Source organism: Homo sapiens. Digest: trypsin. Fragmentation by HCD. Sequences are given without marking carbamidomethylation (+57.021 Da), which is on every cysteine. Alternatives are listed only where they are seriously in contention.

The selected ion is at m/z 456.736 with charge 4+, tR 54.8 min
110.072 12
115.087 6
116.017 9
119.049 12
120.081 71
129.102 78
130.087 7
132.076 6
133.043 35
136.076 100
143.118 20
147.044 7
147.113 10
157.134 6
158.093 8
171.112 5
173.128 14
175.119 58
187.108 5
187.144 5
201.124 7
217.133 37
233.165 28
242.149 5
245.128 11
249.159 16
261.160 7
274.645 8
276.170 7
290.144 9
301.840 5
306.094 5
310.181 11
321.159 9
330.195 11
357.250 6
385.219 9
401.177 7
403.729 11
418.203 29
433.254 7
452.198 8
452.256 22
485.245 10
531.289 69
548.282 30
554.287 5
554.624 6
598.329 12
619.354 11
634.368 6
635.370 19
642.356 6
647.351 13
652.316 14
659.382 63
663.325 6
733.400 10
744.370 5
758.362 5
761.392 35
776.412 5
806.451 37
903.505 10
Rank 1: YLRDVNCPFKIQDR (0.99)
Molecular formula: C80H126N24O23S
Calculated mass: 1822.9148 Da
Bond coverage: 12 of 13
Protein match: RNA transcription, translation and transport factor protein (RTRAF, Q9Y224)
Assigned peaks: 136.076 (Y immonium); 120.081 (F immonium); 531.289 (y4); 659.382 (y5); 175.119 (y1); 806.451 (y6); 217.133 (b3²⁺); 761.392 (b6); 133.043 (C(cam) immonium); 548.282 (b4); 418.203 (y3); 452.256 (y7²⁺); 249.159 (a2); 647.351 (b5); 330.195 (y5²⁺); 403.729 (y6²⁺); 245.128 (PF internal); 619.354 (a5); 485.245 (RDVN internal); 903.505 (y7); 733.400 (a6); 385.219 (LRD internal); 290.144 (y2); 274.645 (b4²⁺); 158.093 (y1-NH3); 276.170 (FK internal); 401.177 (y3-NH3); 433.254 (b3); 554.624 (y13³⁺+i); 642.356 (y5-NH3); 744.370 (b6-NH3); 301.840 (y7³⁺); 242.149 (IQ internal); 554.287 (y13³⁺)